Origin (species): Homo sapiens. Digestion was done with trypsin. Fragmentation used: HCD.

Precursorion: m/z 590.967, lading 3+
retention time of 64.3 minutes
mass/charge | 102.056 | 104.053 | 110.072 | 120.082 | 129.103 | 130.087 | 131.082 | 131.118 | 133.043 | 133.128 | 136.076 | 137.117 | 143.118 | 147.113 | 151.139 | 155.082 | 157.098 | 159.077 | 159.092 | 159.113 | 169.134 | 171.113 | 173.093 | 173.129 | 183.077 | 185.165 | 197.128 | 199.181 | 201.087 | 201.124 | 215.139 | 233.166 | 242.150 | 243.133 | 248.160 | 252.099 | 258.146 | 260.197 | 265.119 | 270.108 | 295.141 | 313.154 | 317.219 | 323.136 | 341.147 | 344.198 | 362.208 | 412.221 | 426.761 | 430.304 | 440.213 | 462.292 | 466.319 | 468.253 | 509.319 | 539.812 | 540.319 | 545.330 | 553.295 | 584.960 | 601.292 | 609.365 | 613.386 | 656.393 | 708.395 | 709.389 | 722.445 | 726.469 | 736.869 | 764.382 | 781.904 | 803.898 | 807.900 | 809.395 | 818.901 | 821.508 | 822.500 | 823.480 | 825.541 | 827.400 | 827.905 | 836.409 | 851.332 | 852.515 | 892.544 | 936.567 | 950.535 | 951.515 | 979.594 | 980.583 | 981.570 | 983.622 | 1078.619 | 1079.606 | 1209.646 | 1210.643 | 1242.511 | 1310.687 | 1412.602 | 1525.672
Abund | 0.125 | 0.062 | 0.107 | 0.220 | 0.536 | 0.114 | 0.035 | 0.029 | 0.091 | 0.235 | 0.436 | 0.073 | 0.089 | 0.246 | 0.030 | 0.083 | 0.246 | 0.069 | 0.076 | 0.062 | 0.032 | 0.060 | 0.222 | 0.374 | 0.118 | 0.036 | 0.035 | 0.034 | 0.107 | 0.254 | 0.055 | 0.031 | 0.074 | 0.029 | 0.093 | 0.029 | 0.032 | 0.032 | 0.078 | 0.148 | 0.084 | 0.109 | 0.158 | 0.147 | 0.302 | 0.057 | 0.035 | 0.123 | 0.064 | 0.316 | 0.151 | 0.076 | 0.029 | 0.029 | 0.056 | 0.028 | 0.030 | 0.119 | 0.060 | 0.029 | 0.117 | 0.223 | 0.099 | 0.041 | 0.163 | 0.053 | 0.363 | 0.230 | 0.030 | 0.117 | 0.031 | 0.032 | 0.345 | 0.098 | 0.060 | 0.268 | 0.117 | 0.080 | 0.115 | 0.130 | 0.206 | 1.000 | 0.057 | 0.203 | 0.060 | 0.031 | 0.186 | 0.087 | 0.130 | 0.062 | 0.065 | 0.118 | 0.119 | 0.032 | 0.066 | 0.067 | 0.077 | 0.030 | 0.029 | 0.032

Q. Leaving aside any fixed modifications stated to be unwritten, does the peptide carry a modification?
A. Affirmative: carbamidomethylation on C5.

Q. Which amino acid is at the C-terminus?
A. K, lysine.

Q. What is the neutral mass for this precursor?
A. That works out to 1769.879 Da: (m/z − 1.00728) × 3.

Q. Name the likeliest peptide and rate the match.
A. VGSGC[+57.0215]TMKELYDLGLK [0.99]

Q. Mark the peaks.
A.
836.41 y15^2
129.10 a2
136.08 imm Y
807.90 y14^2
430.30 y4
157.10 b2
147.11 y1
827.91 y15-NH3^2
708.40 y6
317.22 y3
827.40 y15-H2O^2
102.06 imm E
545.33 y5
1078.62 y9
764.38 y13^2
130.09 y1-NH3
133.04 imm C(cam)
104.05 imm M
159.11 y3^2
260.20 y2
540.32 y9^2 iso1
584.96 precursor-H2O^3
539.81 y9^2